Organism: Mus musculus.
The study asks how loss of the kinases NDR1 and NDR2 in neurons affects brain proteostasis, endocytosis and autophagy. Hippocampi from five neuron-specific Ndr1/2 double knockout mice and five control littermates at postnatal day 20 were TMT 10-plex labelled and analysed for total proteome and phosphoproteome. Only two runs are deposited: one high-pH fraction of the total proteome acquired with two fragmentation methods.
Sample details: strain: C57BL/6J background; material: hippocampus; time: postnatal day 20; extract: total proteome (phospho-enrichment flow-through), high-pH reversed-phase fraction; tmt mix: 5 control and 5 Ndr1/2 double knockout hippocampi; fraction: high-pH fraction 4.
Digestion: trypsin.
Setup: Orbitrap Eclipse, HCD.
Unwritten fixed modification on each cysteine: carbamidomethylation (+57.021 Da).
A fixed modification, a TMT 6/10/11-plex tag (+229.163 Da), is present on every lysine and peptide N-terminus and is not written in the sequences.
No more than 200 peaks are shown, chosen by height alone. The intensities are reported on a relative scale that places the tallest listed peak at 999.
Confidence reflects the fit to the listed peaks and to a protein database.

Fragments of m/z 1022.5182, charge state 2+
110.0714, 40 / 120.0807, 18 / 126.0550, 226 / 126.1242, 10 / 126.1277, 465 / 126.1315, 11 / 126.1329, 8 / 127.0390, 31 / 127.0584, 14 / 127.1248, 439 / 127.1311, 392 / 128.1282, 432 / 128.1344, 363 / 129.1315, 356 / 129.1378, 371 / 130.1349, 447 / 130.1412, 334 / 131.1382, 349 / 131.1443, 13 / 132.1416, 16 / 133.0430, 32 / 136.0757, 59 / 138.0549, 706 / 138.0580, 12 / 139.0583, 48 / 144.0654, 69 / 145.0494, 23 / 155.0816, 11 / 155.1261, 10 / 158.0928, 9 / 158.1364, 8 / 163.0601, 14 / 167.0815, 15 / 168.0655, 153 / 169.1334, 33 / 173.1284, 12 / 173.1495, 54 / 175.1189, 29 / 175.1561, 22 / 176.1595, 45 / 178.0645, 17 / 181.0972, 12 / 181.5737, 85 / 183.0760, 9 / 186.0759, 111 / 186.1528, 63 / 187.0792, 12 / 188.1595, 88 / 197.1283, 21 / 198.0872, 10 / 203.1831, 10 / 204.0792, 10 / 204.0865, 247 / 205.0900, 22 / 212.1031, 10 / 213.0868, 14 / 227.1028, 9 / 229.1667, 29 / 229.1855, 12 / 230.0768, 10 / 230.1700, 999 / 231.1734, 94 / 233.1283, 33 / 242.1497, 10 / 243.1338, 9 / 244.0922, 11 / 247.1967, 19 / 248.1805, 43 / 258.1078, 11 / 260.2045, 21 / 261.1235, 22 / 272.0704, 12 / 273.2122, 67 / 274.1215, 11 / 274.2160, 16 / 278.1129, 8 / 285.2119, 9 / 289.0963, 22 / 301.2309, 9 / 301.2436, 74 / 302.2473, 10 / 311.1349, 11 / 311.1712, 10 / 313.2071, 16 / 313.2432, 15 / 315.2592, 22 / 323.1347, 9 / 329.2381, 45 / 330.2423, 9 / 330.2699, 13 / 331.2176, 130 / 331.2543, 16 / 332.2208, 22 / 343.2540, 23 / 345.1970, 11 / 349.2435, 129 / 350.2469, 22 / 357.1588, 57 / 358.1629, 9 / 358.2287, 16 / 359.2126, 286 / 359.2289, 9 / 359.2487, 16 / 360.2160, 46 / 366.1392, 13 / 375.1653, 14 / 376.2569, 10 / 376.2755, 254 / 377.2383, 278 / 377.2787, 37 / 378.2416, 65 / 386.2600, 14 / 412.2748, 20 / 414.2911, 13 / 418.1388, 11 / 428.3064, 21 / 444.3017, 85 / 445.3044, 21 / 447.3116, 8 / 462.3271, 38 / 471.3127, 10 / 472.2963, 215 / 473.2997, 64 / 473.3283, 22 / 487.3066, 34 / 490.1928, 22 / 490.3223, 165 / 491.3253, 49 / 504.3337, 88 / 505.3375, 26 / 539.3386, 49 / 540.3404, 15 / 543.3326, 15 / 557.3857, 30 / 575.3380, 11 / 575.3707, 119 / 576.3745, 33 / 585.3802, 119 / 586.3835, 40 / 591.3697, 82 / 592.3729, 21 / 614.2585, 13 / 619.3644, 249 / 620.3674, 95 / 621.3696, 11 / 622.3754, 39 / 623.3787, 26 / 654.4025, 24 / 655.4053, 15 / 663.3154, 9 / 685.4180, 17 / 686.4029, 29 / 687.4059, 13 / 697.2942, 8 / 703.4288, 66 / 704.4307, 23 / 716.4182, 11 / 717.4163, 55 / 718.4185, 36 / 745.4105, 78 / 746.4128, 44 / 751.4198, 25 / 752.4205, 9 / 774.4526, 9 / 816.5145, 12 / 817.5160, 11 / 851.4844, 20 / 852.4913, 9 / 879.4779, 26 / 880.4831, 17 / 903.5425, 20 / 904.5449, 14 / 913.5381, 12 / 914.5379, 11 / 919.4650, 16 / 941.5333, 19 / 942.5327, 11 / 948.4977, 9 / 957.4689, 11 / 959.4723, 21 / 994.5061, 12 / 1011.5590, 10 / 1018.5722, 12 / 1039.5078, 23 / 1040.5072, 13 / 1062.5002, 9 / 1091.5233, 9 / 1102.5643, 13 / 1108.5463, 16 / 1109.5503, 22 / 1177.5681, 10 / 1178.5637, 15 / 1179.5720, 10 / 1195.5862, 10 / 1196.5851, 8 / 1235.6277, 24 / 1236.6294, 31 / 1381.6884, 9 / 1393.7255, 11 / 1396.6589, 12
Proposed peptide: ELLCPVCQEM(ox)YK, 99%
Molecular formula: C83[13C]8H148N18[15N]2O26S3
Calculated mass: 2043.0245 Da
Mass error: -1.3 ppm
Intensity explained: 57%
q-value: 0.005
Source protein: Tripartite motif-containing protein 46 (Trim46, Q7TNM2)
Position in protein: 30-41
Species: Mus musculus
Fragment assignments: reporter at 126.1242; reporter at 126.1277; reporter at 126.1315; reporter at 126.1329; reporter at 127.1248; reporter at 127.1311; reporter at 128.1282; reporter at 128.1344; reporter at 129.1315; reporter at 129.1378; reporter at 130.1349; reporter at 130.1412; reporter at 131.1382; reporter at 131.1443; reporter isotope at 132.1416; Imm-C(cam) at 133.0430; Imm-Y at 136.0757; cleaved tag at 230.1700; cleaved tag isotope at 231.1734; a1 at 331.2176; a1 isotope at 332.2208; b1 at 359.2126; y1-NH3 at 359.2487; b1 isotope at 360.2160; y1 at 376.2755; y1 isotope at 377.2787; a2 at 444.3017; a2 isotope at 445.3044; b2 at 472.2963; b2 isotope at 473.2997; y2 at 539.3386; y2 isotope at 540.3404; a3 at 557.3857; b3 at 585.3802; b3 isotope at 586.3835; y3-CH4SO at 622.3754; y3-CH4SO isotope at 623.3787; a4 at 717.4163; a4 isotope at 718.4185; b4 at 745.4105; b4 isotope at 746.4128; y4-CH4SO at 751.4198; y4-CH4SO isotope at 752.4205; y5-CH4SO at 879.4779; y5-CH4SO isotope at 880.4831; a6 at 913.5381; a6 isotope at 914.5379; b6 at 941.5333; b6 isotope at 942.5327; y6-CH4SO at 1039.5078; y6-CH4SO isotope at 1040.5072; y8-CH4SO at 1235.6277; y8-CH4SO isotope at 1236.6294